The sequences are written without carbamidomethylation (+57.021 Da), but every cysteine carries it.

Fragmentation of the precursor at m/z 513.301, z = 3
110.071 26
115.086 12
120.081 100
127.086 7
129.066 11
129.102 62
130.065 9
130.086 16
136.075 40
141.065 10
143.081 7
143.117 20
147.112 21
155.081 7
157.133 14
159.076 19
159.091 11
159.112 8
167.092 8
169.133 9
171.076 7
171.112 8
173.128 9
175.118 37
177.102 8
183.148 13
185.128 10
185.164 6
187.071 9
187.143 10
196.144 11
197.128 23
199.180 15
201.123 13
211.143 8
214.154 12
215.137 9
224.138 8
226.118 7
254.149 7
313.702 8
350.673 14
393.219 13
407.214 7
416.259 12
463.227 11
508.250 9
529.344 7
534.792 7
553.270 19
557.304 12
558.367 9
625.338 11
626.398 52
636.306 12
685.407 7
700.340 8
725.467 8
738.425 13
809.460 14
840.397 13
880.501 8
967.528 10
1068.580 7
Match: KEGTHFLVPIIQR [0.75]; else KEGTHFIVPIIQR [0.25]
Measured neutral mass: 1536.881 Da
Peak labels for the leading candidate: y1 = 175.12; y3 = 416.26; y4 = 529.34; y5 = 626.40; y5++ = 313.70; y6 = 725.47; b5 = 553.27; b6 = 700.34; b6++ = 350.67; b7++ = 407.21; imm H = 110.07; imm F = 120.08

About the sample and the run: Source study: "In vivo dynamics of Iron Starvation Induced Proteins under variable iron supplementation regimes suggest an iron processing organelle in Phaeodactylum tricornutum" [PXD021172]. Species sampled: Phaeodactylum tricornutum. Experimental condition: material: cells. The proteins were cleaved with trypsin. For these measurements the instrument was Q Exactive Plus.